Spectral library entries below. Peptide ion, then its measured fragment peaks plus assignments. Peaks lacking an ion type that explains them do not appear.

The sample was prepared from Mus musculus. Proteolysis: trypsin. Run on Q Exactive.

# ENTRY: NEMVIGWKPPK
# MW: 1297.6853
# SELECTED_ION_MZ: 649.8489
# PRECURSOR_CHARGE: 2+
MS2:
[147.113,80] y1,
[216.098,119] a2,
[226.083,113] b2-H2O,
[244.092,504] b2,
[244.166,141] y2,
[341.218,999] y3,
[375.134,495] b3,
[469.313,85] y4,
[712.415,258] y6,
[825.498,152] y7,
[924.568,133] y8
Match probability: 0.99

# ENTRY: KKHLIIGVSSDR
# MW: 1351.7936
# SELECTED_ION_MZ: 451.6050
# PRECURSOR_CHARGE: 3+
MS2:
[175.119,274] y1,
[251.151,89] int. HL,
[377.179,106] y3,
[464.211,621] y4,
[563.279,104] y5,
[620.302,999] y6,
[620.421,98] b5,
[733.385,413] y7
Match probability: 0.99

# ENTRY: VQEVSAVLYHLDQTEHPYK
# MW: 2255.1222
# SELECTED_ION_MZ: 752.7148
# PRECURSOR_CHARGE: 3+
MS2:
[130.086,153] y1-NH3,
[147.113,173] y1,
[200.140,249] a2,
[211.107,651] b2-NH3,
[228.134,999] b2,
[258.108,570] int. QE,
[357.176,799] b3,
[407.228,935] y3,
[715.837,204] y11++,
[900.943,244] y15++,
[1014.998,270] y17++,
[1017.462,554] y8,
[1130.549,245] y9,
[1267.601,915] y10,
[1430.662,546] y11,
[1543.764,313] y12
Match probability: 0.99